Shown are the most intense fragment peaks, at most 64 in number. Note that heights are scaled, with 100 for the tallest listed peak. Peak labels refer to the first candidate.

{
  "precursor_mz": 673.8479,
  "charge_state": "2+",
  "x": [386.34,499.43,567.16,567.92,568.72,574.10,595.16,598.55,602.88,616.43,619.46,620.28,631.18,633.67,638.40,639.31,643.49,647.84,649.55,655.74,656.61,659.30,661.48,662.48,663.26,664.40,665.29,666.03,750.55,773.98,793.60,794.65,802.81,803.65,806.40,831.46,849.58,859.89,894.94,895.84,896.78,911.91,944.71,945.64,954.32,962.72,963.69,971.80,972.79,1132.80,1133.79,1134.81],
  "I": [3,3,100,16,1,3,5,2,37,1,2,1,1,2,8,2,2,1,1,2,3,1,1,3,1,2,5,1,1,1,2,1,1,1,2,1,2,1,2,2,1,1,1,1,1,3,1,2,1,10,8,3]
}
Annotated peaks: 1132.80 y10; 567.16 y10++; 662.48 y6-H2O; 1133.79 y10 iso1
Proposed peptides:
  TIPLEIM[+15.9949]VDGDK | 60%
Observed mass: 1345.681 Da

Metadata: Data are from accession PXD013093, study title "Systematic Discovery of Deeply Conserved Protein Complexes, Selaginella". The sample originates from Selaginella moellendorffii. The peptides result from digestion with trypsin. Tandem mass spectra were obtained on Orbitrap Fusion Lumos. Fragment masses are of low resolution, good to about 0.5 m/z.